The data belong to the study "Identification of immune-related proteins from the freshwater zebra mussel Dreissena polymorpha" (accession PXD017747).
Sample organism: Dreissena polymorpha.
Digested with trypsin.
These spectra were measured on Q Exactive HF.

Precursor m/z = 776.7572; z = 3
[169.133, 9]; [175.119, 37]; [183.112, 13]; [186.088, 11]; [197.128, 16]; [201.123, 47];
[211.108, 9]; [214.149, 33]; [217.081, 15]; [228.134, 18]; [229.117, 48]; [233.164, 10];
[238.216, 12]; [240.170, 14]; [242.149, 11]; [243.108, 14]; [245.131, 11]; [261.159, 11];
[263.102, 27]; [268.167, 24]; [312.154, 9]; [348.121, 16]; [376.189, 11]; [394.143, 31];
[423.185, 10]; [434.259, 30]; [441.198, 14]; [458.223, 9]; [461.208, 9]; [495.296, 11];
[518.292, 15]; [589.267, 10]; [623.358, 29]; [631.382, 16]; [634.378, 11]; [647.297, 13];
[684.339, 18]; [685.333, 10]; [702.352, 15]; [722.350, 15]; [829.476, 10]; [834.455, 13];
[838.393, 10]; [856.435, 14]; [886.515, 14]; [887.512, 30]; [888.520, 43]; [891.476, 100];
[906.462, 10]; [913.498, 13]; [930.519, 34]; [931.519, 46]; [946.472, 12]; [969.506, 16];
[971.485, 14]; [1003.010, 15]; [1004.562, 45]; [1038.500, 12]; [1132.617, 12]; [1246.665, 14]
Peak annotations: b2 at 242.149, internal LPG at 268.167, b3-NH3 at 312.154, internal SEM at 348.121, y4 at 434.259, b4-NH3 at 441.198, b4 at 458.223, internal ISEM at 461.208, internal PGILN at 495.296, b5 at 589.267, y6 at 634.378, b6-H2O at 684.339, b6 at 702.352, y8 at 834.455, y9 at 891.476, b9 at 969.506, y10 at 1004.562, y11 at 1132.617, y12 at 1246.665
Shortlist: {"QISEMLPGILNQLGAESLSSLK": "99%"}
Mods: none | Molecular formula: C101H174N26O34S | Calculated monoisotopic mass: 2327.2406 Da | Precursor mass error: +3.9 ppm | Source protein: Transcription factor BTF3 (DPMN_192604, A0A9D3Y508) | Protein positions: 95-116 | Protein's organism: Dreissena polymorpha | Observed mass: 2327.250 Da | Order taken from the database: Q1-I2, S3-E4, P7-I9, A15-E16, S17-L18, S19-K22